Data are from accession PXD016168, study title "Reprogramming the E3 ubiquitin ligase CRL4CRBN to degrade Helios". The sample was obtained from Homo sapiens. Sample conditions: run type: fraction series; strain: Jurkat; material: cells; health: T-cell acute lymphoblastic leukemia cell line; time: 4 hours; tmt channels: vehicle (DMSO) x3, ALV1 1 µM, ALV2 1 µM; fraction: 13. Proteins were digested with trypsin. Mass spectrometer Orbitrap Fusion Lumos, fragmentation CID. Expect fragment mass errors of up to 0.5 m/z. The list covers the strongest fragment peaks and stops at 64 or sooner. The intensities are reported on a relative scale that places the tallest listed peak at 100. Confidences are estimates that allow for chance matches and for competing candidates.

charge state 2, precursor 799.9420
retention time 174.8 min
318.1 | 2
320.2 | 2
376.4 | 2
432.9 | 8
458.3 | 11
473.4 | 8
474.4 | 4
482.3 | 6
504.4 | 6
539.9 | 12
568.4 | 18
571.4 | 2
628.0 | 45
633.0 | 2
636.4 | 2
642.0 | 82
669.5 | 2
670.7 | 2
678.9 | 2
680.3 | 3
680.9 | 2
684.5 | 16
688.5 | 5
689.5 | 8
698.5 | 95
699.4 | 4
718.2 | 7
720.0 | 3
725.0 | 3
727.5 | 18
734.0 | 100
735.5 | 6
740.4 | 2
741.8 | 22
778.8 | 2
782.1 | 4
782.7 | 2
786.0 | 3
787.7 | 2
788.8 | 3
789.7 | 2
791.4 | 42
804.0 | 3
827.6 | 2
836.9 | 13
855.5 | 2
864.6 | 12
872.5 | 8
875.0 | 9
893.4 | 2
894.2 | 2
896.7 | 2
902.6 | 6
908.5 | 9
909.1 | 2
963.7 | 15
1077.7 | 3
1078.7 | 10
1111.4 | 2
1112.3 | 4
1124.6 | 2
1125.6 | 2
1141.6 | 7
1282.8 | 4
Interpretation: (tmt)-IDLGVHVDGFIAN
Estimated confidence: high
Also possible: none
Chemical formula: C70[13C]4H116N17[15N]O21
Calculated monoisotopic mass: 1597.8667 Da
Precursor mass error: +1.7 ppm
Share of listed intensity explained: 68%
Bond coverage: 10 of 12
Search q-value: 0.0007
Source protein: Proliferation-associated protein 2G4 (PA2G4, Q9UQ80)
Observed mass: 1597.869 Da
Residues whose order the peaks leave open: I1-D2, G4-V5
Peaks accounted for:
- y(6)+, 636.4
- y(7)+, 735.5
- y(8)+, 872.5
- y(11)+, 1141.6
- b(2)+, 458.3
- b(3)+, 571.4
- b(5)+, 727.5
- b(6)+, 864.6
- b(6)++, 432.9
- b(7)+, 963.7
- b(8)+, 1078.7
- b(8)++, 539.9
- b(9)++, 568.4
- b(10)+, 1282.8
- b(10)++, 642.0
- b(11)++, 698.5
- b(12)++, 734.0
- y(5)-NH3+, 504.4
- y(8)-NH3+, 855.5
- b(7)-H2O++, 473.4
- prec-H2O++, 791.4